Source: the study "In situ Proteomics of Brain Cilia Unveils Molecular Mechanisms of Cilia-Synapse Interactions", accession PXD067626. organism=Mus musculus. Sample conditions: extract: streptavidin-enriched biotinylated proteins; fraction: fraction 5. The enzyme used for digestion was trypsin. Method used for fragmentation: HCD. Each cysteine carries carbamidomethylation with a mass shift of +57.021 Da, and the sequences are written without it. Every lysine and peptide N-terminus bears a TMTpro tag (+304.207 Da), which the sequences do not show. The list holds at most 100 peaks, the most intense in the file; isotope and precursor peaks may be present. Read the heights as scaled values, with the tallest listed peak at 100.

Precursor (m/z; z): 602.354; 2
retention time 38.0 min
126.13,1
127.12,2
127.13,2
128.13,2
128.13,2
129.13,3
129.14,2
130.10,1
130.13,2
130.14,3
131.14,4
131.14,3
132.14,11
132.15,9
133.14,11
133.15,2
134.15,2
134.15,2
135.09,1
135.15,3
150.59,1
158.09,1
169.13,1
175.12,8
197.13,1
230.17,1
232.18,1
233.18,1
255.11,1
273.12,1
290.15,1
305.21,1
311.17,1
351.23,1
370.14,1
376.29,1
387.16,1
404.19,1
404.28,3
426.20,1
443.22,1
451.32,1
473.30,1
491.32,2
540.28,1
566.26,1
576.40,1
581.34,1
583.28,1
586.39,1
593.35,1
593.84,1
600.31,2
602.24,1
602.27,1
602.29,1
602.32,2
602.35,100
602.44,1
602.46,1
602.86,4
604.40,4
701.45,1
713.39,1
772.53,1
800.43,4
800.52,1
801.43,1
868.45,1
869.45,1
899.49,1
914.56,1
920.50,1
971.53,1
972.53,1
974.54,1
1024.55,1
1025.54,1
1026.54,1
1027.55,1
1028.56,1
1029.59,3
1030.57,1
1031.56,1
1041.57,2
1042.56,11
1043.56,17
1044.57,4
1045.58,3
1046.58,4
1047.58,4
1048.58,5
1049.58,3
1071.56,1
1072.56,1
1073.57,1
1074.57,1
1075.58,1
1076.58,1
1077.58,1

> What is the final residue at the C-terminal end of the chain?
Arginine [R].

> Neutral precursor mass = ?
M = (m/z − 1.00728) × 2 = 1202.693 Da.

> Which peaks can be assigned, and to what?
reporter ion (126.13), reporter ion (127.12), reporter ion (127.13), reporter ion (128.13), reporter ion (128.13), reporter ion (129.13), reporter ion (129.14), reporter ion (130.13), reporter ion (130.14), reporter ion (131.14), reporter ion (131.14), reporter ion (132.14), reporter ion (132.15), reporter ion (133.14), reporter ion (133.15), reporter ion (134.15), reporter ion (134.15), reporter ion (135.15), y1-NH3 (158.09), internal PV-CO (169.13), y1 (175.12), internal PV (197.13), y2-NH3 (273.12), y2 (290.15), intact tag (305.21), internal PVN (311.17), a1 (376.29), y3-NH3 (387.16), y3 (404.19), b1 (404.28), internal PVND (426.20), b2-H2O (473.30), b2 (491.32), a3 (576.40), y5-NH3 (583.28), b3-H2O (586.39), prec-H2O++ (593.35), prec-NH3++ (593.84), y5 (600.31), prec++ (602.35), prec++ iso1 (602.86), b3 (604.40), b4 (701.45), y6 (713.39), a5 (772.53), y7 (800.43), b5 (800.52), y7 iso1 (801.43), b6 (914.56), b7 (1029.59)

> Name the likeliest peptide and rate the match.
VSLPVNDR, probability 0.99

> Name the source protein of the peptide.
WD repeat and FYVE domain-containing protein 3 (Wdfy3, Q6VNB8), residues 2220 to 2227.